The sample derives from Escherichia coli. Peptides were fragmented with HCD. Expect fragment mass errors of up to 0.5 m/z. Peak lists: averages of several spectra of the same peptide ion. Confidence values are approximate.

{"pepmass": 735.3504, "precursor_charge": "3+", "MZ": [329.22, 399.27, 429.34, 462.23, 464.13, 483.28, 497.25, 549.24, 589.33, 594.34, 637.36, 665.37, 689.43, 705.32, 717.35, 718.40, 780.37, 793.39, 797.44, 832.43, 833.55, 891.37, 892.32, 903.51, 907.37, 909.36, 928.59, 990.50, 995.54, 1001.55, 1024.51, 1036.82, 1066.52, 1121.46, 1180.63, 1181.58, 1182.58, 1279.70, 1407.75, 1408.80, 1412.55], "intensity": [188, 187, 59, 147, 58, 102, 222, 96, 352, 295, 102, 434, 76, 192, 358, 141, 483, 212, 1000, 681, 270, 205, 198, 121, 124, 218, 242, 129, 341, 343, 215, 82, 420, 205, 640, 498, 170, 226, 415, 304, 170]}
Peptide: AKELFGADYANVQPHSGSQAN (99%)
Molecular formula: C95H142N28O33
Theoretical neutral mass: 2203.0294 Da
Intensity explained: 60%
Bond coverage: 10 of 20
Protein match: Serine hydroxymethyltransferase (glyA, P0A825)
Protein's organism: Escherichia coli
Identified fragments:
329.22 b3
399.27 y8^2
589.33 b5
689.43 a7
717.35 b7
718.40 b7 isotope
797.44 y8
832.43 b8
833.55 b8 isotope
907.37 y9-H2O
995.54 b9
1024.51 y10
1036.82 b20^2
1066.52 b10
1180.63 b11
1181.58 b11 isotope
1279.70 b12
1407.75 b13
1408.80 b13 isotope